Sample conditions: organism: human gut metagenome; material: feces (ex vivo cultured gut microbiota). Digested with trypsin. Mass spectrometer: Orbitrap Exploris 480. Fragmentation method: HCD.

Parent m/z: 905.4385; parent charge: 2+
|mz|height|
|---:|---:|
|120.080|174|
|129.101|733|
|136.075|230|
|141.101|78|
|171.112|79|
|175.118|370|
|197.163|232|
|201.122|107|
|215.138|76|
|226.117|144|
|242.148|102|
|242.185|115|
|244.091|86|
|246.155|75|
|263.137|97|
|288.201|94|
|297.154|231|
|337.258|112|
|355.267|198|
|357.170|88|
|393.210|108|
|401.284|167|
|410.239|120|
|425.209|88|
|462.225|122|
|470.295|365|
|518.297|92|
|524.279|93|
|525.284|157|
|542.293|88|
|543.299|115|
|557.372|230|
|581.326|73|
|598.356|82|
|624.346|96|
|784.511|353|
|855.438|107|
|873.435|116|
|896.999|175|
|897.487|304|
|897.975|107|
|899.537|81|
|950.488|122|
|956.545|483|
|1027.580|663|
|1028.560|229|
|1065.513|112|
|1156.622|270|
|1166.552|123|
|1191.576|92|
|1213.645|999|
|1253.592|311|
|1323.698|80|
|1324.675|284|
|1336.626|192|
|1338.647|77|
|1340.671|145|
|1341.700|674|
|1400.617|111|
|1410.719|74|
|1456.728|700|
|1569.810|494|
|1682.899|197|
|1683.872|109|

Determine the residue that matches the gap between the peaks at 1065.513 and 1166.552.
Observed difference: 101.039. Matching residue: threonine (T). Residue mass: 101.048.

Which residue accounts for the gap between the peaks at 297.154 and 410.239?
The two peaks differ by 113.085; this matches leucine or isoleucine (L/I), residue mass 113.084.

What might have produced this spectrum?
(-17.03)-QGKLM(+15.99)STDFELVSEAR, 0.99

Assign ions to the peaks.
y1 = 175.118; y2 = 246.155; y4 = 462.225; y8 = 950.488; y9 = 1065.513; y10 = 1166.552; y11 = 1253.592; y12 = 1400.617; b3 = 297.154; b4 = 410.239; y12-CH4SO = 1336.626; b4-NH3 = 393.210; parent-CH4SO 2+ = 873.435; F immonium = 120.080
Probable co-eluting peptide: KLLDQGEAGDNVGLLLR (2+, m/z 906.01): b2 = 242.185; y2 = 288.201; b3 = 355.267; y3 = 401.284; b4 = 470.295; b5 = 598.356; y9 = 956.545; y10 = 1027.580; y11 = 1156.622; y12 = 1213.645; y13 = 1341.700; b14 = 1410.719; y14 = 1456.728; y15 = 1569.810; y16 = 1682.899